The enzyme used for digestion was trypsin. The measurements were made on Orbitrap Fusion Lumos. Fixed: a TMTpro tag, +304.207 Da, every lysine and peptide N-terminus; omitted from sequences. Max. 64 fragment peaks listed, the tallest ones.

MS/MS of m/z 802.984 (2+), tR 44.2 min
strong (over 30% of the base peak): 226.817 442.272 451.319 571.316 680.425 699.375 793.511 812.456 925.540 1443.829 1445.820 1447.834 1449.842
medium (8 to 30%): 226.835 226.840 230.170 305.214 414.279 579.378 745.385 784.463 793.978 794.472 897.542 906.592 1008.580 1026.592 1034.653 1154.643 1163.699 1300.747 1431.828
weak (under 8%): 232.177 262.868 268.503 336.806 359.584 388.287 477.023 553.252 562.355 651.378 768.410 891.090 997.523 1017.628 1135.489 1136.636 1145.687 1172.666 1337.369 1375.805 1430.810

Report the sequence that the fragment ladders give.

Charge 2+ and m/z 802.984 put the neutral mass of the precursor at 1603.953 Da.

y ions, from the C-terminus, starting at water plus a proton (19.018):
y1 451.319: +432.301 = K(+304.21)
y2 579.378: +128.059 = Q
y3 680.425: +101.047 = T
y4 793.511: +113.086 = L/I
y5 906.592: +113.081 = L/I
y6 1034.653: +128.061 = Q
y7 1163.699: +129.046 = E
End of the y ladder to MH+: 441.26 = H with the terminal +304.21

b ions read from the N-terminal end; the starting point is a proton (1.007):
b1 442.272: +441.265 = H with the terminal +304.21
b2 571.316: +129.044 = E
b3 699.375: +128.059 = Q
b4 812.456: +113.081 = L/I
b5 925.540: +113.084 = L/I
b6 1026.592: +101.052 = T
b7 1154.643: +128.051 = Q
Delta mass, final b ion to full peptide (MH+ minus water): 432.31 = K(+304.21)

Sequence matched: HEQLITQK (theoretical mass 1603.954 Da). These steps cannot tell L from I.

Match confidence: 0.99
Matched peaks: 305.214 cleaved tag, 414.279 a1+, 442.272 b1+, 451.319 y1+, 562.355 y2-NH3+, 571.316 b2+, 579.378 y2+, 680.425 y3+, 699.375 b3+, 784.463 a4+, 793.511 y4+, 793.978 precursor-H2O++, 794.472 precursor-NH3++, 812.456 b4+, 897.542 a5+, 906.592 y5+, 925.540 b5+, 1008.580 b6-H2O+, 1017.628 y6-NH3+, 1026.592 b6+, 1034.653 y6+, 1136.636 b7-H2O+, 1145.687 y7-H2O+, 1154.643 b7+, 1163.699 y7+